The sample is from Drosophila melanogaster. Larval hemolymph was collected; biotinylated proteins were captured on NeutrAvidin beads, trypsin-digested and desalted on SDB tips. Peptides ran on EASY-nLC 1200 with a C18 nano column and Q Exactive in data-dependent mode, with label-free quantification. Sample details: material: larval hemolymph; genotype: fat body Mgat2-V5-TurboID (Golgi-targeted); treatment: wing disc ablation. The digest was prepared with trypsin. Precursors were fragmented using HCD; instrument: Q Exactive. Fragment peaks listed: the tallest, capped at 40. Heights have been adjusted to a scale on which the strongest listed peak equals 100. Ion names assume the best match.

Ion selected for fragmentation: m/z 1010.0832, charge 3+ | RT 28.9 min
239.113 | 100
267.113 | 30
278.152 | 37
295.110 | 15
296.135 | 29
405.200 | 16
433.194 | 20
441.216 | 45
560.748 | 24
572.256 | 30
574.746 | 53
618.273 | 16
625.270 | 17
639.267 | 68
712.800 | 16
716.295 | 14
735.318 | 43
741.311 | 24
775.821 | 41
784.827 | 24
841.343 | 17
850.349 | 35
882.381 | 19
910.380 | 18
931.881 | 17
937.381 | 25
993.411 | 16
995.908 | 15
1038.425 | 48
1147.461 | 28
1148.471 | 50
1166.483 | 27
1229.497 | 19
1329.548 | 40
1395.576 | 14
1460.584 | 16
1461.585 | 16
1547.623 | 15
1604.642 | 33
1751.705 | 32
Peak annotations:
y2 278.15
y3 441.22
y4 572.26
y5 735.32
y6 850.35
y7 937.38
y8 1038.43
y9 1166.48
y10 1329.55
y11 1460.58
y12 1547.62
y13 1604.64
y14 1751.71
y23++ 1395.58
b2 239.11
b3 296.14
b4 433.19
b6 618.27
b8 882.38
b10++ 574.75
b11++ 639.27
b12++ 712.80
b13++ 741.31
b14++ 784.83
b16++ 931.88
b17++ 995.91
b20++ 1147.46
b9-H2O 993.41
b14-H2O++ 775.82
b15-H2O++ 841.34
a4 405.20
int MY 295.11
y11 M+1 1461.59
Best candidate: THGHGQTYEHEFGSMYQTSDYMYMK, probability 0.99
Elemental formula: C132H182N34O43S3 | Cleavages seen: 19 of 24 | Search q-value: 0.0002